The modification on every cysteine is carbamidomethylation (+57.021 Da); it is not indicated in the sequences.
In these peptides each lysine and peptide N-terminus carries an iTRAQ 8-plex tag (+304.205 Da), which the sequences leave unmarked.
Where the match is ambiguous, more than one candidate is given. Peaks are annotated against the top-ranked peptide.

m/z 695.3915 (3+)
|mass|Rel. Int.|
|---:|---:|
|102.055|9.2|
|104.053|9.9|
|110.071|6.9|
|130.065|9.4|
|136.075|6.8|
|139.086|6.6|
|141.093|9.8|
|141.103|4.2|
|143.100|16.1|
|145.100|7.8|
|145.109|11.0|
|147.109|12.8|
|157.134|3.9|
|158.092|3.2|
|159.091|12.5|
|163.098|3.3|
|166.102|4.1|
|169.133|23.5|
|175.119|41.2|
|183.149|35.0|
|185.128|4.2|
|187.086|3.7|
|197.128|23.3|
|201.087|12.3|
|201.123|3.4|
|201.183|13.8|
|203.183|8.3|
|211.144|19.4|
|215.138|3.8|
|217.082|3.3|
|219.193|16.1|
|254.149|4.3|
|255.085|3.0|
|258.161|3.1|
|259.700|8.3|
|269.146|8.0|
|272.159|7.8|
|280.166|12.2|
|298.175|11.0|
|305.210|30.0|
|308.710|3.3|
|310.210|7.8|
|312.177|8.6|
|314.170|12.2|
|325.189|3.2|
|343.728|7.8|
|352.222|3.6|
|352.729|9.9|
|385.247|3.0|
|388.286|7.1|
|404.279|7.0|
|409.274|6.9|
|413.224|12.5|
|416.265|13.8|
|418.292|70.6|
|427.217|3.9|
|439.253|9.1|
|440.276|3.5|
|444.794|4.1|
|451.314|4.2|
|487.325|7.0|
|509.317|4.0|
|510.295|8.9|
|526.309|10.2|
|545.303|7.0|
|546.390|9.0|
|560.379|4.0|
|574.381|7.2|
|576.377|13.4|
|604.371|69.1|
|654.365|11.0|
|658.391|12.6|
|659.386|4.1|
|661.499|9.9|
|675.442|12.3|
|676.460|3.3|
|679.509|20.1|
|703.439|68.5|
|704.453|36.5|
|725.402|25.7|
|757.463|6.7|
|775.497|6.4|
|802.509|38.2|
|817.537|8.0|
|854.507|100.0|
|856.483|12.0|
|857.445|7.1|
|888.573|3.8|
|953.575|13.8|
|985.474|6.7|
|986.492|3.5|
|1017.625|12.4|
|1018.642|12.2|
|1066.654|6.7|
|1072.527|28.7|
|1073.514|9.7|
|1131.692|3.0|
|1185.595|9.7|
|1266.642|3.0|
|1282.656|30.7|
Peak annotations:
- Imm-E, 102.06
- Imm-M, 104.05
- Imm-H, 110.07
- y1-NH3, 158.09
- Imm-W, 159.09
- y1, 175.12
- int. PLS-H2O, 280.17
- int. PLS, 298.18
- cleaved tag, 305.21
- int. VPL, 310.21
- y2, 312.18
- y3, 413.22
- b1, 418.29
- int. PLSE, 427.22
- y4, 526.31
- a2, 576.38
- b2, 604.37
- y5, 654.37
- a3, 675.44
- b3, 703.44
- y6, 725.40
- b4, 802.51
- y8, 985.47
- y9, 1072.53
- y10, 1185.60
- y11, 1282.66
Top hit: IWVVPLSEMAQLTHR (confidence 99%)
PTMs: only the fixed ones
Bonds covered: 13 of 14
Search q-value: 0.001
From protein: Precorrin-4 C11-methyltransferase (cobM, B0JI93)

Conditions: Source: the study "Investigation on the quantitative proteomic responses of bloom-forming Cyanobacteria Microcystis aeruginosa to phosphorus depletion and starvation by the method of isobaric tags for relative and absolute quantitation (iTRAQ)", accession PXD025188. The sample originates from Microcystis aeruginosa. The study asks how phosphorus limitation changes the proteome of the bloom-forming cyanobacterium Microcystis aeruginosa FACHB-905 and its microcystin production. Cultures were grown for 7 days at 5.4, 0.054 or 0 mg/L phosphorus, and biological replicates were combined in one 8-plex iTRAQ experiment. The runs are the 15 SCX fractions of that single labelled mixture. The sample: strain: FACHB-905; material: cells; medium: BG-11 with varied phosphorus; time: 7 days; mixed conditions: phosphorus 5.4 mg/L (2 replicates), 0.054 mg/L (3 replicates), 0 mg/L (3 replicates); fraction: SCX fraction 10. Digestion of the proteins employed trypsin. Spectra were acquired by HCD fragmentation; the instrument was Q Exactive HF.